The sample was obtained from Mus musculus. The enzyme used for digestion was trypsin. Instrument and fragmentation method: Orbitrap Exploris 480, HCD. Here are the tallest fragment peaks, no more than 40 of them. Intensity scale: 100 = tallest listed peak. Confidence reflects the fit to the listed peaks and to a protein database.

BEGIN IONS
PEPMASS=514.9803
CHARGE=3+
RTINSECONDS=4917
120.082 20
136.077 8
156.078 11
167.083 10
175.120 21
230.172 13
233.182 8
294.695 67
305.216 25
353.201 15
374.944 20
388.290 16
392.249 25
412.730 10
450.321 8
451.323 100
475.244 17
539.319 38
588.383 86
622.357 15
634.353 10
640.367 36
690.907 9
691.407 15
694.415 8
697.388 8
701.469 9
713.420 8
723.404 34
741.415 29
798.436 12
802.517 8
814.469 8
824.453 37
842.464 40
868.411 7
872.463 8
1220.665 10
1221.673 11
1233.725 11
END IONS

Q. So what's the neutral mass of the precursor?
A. From (m/z − 1.00728) × 3 we get 1541.919 Da.

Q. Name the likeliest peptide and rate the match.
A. (+304.21)-SFTTTIHK(+304.21) [99%]

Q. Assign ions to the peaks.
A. imm(F) 120.082, y2^2 294.695, intact tag 305.216, b1 392.249, y1 451.323, b2 539.319, y2 588.383, b3-18 622.357, b3 640.367, y3 701.469, a4 713.420, b4-18 723.404, b4 741.415, y4 802.517, a5 814.469, b5-18 824.453, b5 842.464

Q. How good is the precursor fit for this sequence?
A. Calculated m/z 514.9760 implies an error of +8.3 ppm.

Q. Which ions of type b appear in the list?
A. b1, b2, b3, b4 and b5.